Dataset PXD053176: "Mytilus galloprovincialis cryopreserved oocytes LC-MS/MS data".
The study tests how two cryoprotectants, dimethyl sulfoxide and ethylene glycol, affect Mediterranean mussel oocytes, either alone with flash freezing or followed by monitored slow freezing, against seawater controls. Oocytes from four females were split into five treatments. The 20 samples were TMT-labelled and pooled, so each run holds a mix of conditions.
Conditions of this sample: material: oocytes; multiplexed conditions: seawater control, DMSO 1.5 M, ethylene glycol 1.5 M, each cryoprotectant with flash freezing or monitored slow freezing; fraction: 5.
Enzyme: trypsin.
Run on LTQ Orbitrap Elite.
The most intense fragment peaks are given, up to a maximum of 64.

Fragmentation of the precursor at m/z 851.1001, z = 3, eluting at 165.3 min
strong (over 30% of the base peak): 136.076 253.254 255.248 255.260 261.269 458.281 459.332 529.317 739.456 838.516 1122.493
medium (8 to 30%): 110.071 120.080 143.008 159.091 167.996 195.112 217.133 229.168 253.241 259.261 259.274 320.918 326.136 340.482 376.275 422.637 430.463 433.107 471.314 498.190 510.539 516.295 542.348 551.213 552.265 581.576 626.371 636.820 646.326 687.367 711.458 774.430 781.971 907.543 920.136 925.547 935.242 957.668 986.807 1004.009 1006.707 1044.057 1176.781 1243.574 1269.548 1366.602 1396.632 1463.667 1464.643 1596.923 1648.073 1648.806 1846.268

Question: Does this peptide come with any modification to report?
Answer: Yes. Modification list: a TMT 6/10/11-plex tag on the N-terminus and carbamidomethylation on C16.

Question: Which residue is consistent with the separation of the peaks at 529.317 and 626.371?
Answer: That is a gap of 97.054, so it matches proline (P) (residue mass 97.053).

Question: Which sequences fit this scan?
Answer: [+229.1629]-LDAPIVSYPPFPGNEC[+57.0215]NYLR (0.99)

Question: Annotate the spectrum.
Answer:
* 120.080 = imm F
* 136.076 = imm Y
* 458.281 = b2
* 529.317 = b3
* 626.371 = b4
* 711.458 = a5
* 739.456 = b5
* 838.516 = b6
* 907.543 = b7-H2O
* 925.547 = b7
* 1122.493 = y9
* 1269.548 = y10
* 1366.602 = y11
* 1463.667 = y12

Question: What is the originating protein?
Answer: Radial spoke head protein 4A (MGAL_10B056313, A0A8B6FT60), residues 280 to 299.